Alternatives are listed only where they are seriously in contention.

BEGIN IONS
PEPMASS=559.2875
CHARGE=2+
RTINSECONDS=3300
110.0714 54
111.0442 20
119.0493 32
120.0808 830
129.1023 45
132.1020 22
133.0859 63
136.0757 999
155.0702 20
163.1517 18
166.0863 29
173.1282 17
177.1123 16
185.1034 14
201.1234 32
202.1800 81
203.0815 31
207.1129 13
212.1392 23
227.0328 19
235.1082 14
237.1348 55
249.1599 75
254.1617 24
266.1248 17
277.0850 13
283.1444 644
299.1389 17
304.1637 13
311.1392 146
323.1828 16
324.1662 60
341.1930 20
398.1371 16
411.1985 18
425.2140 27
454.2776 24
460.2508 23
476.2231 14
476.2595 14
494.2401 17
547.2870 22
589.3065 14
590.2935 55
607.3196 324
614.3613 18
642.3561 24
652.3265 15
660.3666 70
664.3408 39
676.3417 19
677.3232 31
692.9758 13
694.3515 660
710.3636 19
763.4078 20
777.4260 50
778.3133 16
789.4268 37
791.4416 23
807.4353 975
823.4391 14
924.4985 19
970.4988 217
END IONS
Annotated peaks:
166.0863,y_1 +F
607.3196,y_5
304.1637,y_5++
694.3515,y_6 +S
807.4353,y_7 +I
970.4988,y_8 +Y
311.1392,b_2 +FY
589.3065,y_5-H2O
676.3417,y_6-H2O
677.3232,y_6-NH3
789.4268,y_7-H2O
590.2935,b_5-H2O
283.1444,a_2
173.1282,int(IS-CO)
201.1234,int(IS)
254.1617,int(PR)
323.1828,int(SPR-H2O)
341.1930,int(SPR)
454.2776,int(ISPR)
120.0808,imm F
136.0757,imm Y
Likeliest peptide: FYISPRSTF
Confidence: very high, 99%
Calculated monoisotopic mass: 1116.5604 Da
Mass error: +0.0 ppm
Share of listed intensity explained: 81%
Bond coverage: 5 of 8
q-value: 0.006
Organism: Homo sapiens
Residues the ladder does not order: P5-T8

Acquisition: The biological source of the sample is Homo sapiens. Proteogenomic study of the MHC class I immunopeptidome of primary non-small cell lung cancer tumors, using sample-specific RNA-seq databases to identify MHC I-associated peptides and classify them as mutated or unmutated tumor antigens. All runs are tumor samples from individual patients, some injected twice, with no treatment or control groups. Experimental condition: material: lung tumor tissue; clinical group: non-small cell lung carcinoma; extract: MHC class I immunoprecipitation (W6/32), eluted peptides. The peptides were analyzed without enzymatic digestion. The experiment used orbitrap as its mass spectrometer.